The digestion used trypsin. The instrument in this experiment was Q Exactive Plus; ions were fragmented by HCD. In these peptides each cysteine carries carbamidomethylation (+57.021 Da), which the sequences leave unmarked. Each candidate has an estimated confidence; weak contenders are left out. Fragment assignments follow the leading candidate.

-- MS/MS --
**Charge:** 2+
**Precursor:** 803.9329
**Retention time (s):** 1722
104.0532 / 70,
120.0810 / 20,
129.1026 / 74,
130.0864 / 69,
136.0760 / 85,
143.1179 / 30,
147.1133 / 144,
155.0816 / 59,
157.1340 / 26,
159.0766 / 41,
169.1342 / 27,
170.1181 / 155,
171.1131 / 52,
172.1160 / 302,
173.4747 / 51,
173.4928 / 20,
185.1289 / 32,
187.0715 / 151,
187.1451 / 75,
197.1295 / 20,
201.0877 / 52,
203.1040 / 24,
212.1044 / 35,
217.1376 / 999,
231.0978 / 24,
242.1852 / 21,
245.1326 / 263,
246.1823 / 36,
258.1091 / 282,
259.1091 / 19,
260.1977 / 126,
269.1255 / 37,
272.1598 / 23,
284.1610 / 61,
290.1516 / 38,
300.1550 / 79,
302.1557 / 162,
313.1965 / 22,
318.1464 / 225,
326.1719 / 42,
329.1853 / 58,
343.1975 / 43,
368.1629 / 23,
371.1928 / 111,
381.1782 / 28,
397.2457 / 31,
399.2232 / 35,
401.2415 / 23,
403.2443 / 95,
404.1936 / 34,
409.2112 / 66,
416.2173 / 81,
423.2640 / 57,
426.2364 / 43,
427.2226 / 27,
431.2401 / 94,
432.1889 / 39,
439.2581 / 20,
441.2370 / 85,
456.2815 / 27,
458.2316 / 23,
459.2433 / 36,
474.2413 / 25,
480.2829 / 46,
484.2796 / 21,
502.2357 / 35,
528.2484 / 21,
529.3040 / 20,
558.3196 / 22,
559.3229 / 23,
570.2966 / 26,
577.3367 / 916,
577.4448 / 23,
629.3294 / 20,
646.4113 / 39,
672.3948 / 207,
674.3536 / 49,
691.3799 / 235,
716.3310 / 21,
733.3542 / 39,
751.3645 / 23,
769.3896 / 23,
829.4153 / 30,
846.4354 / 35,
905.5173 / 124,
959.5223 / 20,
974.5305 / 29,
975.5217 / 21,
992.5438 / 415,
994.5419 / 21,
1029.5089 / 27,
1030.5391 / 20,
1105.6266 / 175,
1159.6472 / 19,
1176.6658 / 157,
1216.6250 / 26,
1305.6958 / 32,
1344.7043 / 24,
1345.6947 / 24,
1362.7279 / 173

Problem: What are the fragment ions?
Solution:
104.0532 immonium M
129.1026 y1-H2O
130.0864 y1-NH3
136.0760 immonium Y
143.1179 int(LG-CO)
147.1133 y1
155.0816 int(PG)
157.1340 int(AL-CO)
159.0766 int(GE-CO)
171.1131 int(LG)
185.1289 int(AL)
187.0715 int(GE)
201.0877 int(EA)
212.1044 int(NP)
217.1376 a2
242.1852 y2-H2O
245.1326 b2
258.1091 int(GEA)
260.1977 y2
269.1255 int(NPG)
272.1598 int(ALS)
300.1550 int(LGE)
302.1557 b3
318.1464 int(PGY)
329.1853 int(K(+86.04)N)
371.1928 int(LGEA)
416.2173 int(SK(+86.04)N)
423.2640 y3
426.2364 int(K(+86.04)NP)
432.1889 int(NPGY)
474.2413 a5
480.2829 y4
502.2357 b5
577.3367 y5
674.3536 y6-NH3
691.3799 y6
905.5173 y7
974.5305 y8-H2O
975.5217 y8-NH3
992.5438 y8
1105.6266 y9
1159.6472 y10-NH3
1176.6658 y10
1345.6947 y12-NH3
1362.7279 y12

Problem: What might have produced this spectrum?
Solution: MLGEALSK(+86.04)NPGYIK
Chance of being right: 0.90
Lower-ranked matches: none

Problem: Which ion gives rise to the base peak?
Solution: m/z 217.1376 corresponds to a2, i.e. the first 2 residues (ML), charge 1+, minus CO.